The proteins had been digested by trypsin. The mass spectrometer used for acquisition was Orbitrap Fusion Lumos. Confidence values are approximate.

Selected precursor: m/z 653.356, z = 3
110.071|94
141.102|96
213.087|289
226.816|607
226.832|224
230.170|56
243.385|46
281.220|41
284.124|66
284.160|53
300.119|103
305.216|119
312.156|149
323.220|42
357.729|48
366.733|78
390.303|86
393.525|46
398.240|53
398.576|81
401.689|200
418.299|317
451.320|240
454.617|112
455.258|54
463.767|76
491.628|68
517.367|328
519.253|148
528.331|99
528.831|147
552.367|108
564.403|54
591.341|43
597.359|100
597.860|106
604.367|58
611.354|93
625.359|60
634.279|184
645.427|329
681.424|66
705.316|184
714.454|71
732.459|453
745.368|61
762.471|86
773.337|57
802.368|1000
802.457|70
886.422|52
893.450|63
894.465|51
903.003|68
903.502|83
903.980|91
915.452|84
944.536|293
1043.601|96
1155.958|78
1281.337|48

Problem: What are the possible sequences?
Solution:
1. (+304.21)-IVQSPDVIPADSEAGR [0.99]

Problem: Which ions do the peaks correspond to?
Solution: y8+ (802.368), b4+ (732.459), b3+ (645.427), b2+ (517.367), b1+ (418.299), b6+ (944.536), internal-PD (213.087), y8++ (401.689), y6+ (634.279), y7+ (705.316), internal-PDV (312.156), y5+ (519.253), whole tag (305.216), internal-SPD (300.119), b7+ (1043.601), a1+ (390.303), y9+ (915.452), b4-H2O+ (714.454), internal-PAD (284.124)